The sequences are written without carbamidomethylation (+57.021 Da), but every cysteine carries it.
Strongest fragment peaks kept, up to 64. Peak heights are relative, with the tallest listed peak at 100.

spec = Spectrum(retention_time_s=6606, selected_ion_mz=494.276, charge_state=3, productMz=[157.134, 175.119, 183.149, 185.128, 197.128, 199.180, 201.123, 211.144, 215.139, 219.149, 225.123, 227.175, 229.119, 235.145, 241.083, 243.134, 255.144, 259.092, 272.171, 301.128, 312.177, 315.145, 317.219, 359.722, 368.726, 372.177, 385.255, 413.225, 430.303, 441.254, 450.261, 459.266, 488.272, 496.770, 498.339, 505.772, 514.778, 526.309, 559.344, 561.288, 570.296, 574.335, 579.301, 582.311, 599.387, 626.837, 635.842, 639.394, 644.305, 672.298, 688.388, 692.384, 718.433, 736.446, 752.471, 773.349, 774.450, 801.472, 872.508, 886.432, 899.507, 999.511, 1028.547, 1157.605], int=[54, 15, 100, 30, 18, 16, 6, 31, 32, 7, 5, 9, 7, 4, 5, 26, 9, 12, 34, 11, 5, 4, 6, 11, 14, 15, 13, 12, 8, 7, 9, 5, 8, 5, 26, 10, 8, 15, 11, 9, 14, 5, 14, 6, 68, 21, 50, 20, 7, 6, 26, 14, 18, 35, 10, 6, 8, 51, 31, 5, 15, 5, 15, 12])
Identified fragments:
y1: 175.12
y2: 272.17
y3: 385.26
y4: 498.34
y5: 599.39
y6: 736.45
y6++: 368.73
y7: 899.51
y7++: 450.26
y8: 1028.55
y8++: 514.78
y9++: 579.30
y10++: 635.84
y11++: 692.38
b2: 211.14
b5: 582.31
y2-NH3: 255.14
y6-H2O: 718.43
y6-H2O++: 359.72
y7-H2O++: 441.25
y8-H2O++: 505.77
y9-H2O++: 570.30
y10-H2O++: 626.84
a2: 183.15
precursor-H2O+++: 488.27
int. TL-H2O: 197.13
int. IL-CO: 199.18
int. TL: 215.14
int. LE-H2O: 225.12
int. IL: 227.18
int. EE-H2O: 241.08
int. LE: 243.13
int. EE: 259.09
int. YH: 301.13
int. LEE: 372.18
Rank 1: PILEEYHTLIPR [99%]
Chemical formula: C69H109N17O19
Calculated monoisotopic mass: 1479.8086 Da
Intensity explained: 65%
Backbone bonds with an ion: 11 of 11
Species: Aquifex aeolicus
Neutral mass: 1479.806 Da

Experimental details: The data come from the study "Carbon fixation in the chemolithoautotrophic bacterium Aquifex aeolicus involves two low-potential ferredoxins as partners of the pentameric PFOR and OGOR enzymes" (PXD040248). The biological material was derived from Aquifex aeolicus. Experimental condition: strain: VF5; material: cells; medium: SME mineral medium with thiosulfate under H2/CO2; time: late exponential phase; extract: total protein extract (5% SDS), S-Trap digestion. The digestion used trypsin. MS2 spectra: HCD, acquired on Q Exactive.